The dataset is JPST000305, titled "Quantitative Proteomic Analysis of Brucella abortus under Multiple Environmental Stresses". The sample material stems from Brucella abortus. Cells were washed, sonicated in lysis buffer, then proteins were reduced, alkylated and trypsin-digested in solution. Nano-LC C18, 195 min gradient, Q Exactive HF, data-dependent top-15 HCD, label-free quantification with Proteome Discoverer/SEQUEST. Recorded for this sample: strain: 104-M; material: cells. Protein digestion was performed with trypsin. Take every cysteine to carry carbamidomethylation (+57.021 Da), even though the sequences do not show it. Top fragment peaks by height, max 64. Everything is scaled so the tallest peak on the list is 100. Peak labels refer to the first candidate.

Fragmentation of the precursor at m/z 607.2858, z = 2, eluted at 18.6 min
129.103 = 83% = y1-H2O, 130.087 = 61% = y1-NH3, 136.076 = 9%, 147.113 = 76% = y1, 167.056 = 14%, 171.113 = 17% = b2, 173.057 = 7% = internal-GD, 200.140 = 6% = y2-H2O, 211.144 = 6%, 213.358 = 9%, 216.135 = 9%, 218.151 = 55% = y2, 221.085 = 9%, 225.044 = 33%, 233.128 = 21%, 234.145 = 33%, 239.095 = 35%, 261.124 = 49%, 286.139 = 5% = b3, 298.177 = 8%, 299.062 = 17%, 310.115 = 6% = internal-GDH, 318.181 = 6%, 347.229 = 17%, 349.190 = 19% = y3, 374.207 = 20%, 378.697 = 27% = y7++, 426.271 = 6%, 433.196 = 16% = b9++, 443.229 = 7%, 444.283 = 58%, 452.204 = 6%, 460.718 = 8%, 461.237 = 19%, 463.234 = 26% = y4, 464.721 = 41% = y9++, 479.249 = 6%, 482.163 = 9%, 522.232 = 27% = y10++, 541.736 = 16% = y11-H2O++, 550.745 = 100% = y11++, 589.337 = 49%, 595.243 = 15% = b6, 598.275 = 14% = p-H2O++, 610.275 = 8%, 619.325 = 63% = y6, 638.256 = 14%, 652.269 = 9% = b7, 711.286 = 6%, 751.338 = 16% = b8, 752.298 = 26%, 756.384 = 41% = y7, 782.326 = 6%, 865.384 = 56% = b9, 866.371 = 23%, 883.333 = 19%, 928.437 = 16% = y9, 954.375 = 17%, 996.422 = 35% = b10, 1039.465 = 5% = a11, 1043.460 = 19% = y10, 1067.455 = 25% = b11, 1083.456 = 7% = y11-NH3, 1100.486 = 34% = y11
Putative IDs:
#1 IGDGDHGVNMAK (99%)
Explained intensity: 62%; Bonds covered: 10 of 11; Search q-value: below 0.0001; Protein: DhaL domain-containing protein (BruAb1_1615, Q57BP8); Organism: Brucella abortus; Order not fixed by the main ion series: G4-D5